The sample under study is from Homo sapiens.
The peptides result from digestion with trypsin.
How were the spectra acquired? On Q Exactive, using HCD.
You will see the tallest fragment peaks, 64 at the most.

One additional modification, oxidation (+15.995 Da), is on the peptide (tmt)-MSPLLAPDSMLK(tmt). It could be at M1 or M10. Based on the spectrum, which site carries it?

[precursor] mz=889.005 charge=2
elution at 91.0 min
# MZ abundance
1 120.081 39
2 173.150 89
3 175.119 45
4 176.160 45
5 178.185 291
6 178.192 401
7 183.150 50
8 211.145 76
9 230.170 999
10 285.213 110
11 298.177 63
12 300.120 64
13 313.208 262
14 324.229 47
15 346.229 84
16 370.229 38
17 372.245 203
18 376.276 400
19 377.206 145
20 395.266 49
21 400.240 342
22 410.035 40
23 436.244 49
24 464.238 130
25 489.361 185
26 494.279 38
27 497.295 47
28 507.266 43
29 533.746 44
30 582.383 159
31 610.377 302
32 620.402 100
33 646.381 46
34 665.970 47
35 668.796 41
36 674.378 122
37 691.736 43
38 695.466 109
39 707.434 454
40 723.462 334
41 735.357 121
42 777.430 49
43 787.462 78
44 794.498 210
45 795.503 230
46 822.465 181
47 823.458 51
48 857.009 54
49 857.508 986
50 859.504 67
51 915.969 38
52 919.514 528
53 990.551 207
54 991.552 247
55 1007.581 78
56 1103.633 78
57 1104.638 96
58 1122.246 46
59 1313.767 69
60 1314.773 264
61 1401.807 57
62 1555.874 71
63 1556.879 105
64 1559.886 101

M1 carries the modification: (tmt)-M(ox)SPLLAPDSMLK(tmt). Looking at y4 at 707.434, y6 at 919.514 and y7 at 990.551, the match is with M1, not with M10.

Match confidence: confident
Fragment ions:
- 230.170: whole tag
- 919.514: y6
- 707.434: y4
- 376.276: y1
- 400.240: b2-CH4SO
- 723.462: b5-CH4SO
- 610.377: b4-CH4SO
- 991.552: y7 13C
- 794.498: b6-CH4SO
- 990.551: y7
- 489.361: y2
- 822.465: y5
- 377.206: b1
- 464.238: b2
- 674.378: b4
- 620.402: y3
- 1104.638: y8 13C
- 1103.633: y8
- 787.462: b5
- 1313.767: y10
- 300.120: PDS internal
- 298.177: SPL internal
- 857.009: precursor-CH4SO++
- 436.244: a2
- 395.266: PLLA internal
- 324.229: PLL internal
- 497.295: b3-CH4SO
- 646.381: a4